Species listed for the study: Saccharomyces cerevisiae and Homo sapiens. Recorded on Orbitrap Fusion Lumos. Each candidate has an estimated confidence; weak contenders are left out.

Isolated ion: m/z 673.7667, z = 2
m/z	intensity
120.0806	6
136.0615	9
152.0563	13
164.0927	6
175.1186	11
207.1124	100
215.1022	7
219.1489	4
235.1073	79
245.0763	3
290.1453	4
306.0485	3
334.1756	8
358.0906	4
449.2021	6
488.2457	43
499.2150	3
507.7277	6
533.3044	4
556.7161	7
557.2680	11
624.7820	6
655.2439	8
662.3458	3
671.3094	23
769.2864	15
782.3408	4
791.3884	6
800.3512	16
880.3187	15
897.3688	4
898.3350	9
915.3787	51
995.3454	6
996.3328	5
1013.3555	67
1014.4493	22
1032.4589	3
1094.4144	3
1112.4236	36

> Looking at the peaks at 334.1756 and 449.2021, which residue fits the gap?
The spacing of 115.0265 matches aspartate (D), whose residue mass is 115.0269.

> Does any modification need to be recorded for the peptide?
Yes, the peptide is modified: phosphorylation on S7.

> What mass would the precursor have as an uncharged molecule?
The calculation (m/z − 1.00728) × 2 returns 1345.519 Da.

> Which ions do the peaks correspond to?
| m/z | ion |
|---|---|
| 120.0806 | imm. F |
| 175.1186 | y1 |
| 207.1124 | a2 |
| 215.1022 | int. VD |
| 235.1073 | b2 |
| 245.0763 | int. DE |
| 290.1453 | y2 |
| 334.1756 | b3 |
| 449.2021 | b4 |
| 488.2457 | y4 |
| 507.7277 | y9-H3PO4^2 |
| 556.7161 | y9^2 |
| 557.2680 | y5-H3PO4 |
| 624.7820 | precursor-H3PO4^2 |
| 655.2439 | y5 |
| 671.3094 | y6-H3PO4 |
| 769.2864 | y6 |
| 800.3512 | y7-H3PO4 |
| 880.3187 | y7-H2O |
| 898.3350 | y7 |
| 915.3787 | y8-H3PO4 |
| 995.3454 | y8-H2O |
| 996.3328 | y8-NH3 |
| 1013.3555 | y8 |
| 1014.4493 | y9-H3PO4 |
| 1094.4144 | y9-H2O |
| 1112.4236 | y9 |

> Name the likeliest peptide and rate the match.
- SFVDENS(+79.97)PTDR	0.99

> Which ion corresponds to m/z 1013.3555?
The ion y8 gives the peak at m/z 1013.3555; it corresponds to the last 8 residues (DENSPTDR), charge 1+.

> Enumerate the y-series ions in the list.
y1, y2, y4, y5, y6, y7, y8 and y9.

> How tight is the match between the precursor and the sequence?
The mass error is +0.1 ppm, as the calculated m/z is 673.7666.

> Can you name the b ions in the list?
b2, b3 and b4.